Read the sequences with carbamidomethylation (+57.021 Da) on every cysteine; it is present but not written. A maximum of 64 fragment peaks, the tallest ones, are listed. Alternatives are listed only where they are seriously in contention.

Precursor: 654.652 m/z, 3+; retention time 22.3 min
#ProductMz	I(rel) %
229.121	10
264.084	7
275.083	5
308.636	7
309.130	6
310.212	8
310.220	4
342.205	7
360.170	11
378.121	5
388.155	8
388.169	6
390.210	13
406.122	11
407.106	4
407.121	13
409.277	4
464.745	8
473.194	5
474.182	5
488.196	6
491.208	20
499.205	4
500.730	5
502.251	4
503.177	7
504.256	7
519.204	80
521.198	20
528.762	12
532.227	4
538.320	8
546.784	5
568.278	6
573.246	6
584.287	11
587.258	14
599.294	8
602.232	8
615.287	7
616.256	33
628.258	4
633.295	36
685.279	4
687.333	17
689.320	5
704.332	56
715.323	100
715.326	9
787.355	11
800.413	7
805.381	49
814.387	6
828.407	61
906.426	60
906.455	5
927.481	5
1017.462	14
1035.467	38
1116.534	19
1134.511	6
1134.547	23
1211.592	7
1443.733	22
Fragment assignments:
- 390.21: y3
- 504.26: y4
- 633.30: y5
- 704.33: y6
- 805.38: y7
- 906.43: y8
- 1035.47: y9
- 1134.55: y10
- 1443.73: y13
- 406.12: b4
- 519.20: b5
- 616.26: b6
- 715.33: b7
- 828.41: b8
- 927.48: b9
- 615.29: y5-H2O
- 308.64: y5-NH3 2+
- 1017.46: y9-H2O
- 1116.53: y10-H2O
- 264.08: a2
- 491.21: a5
- 687.33: a7
- 800.41: a8
- 310.21: internal IPV
- 409.28: internal PVIV
- 538.32: internal PVIVE
Top candidate: MCGGIPVIVETTAENGWK, 99%
Molecular formula: C85H136N22O27S2 | Calculated monoisotopic mass: 1960.9387 Da | Share of listed intensity explained: 63% | Bond coverage: 12 of 17 | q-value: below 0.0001

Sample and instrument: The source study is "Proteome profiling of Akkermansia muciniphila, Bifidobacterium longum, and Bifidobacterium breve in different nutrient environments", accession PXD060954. The biological material was derived from Akkermansia muciniphila ATCC BAA-835. Sample details: strain: ATCC BAA-835; treatment: monoculture; medium: BHI base medium; material: cell pellet; time: 24 h. The digestion used trypsin. Spectra from timsTOF Pro.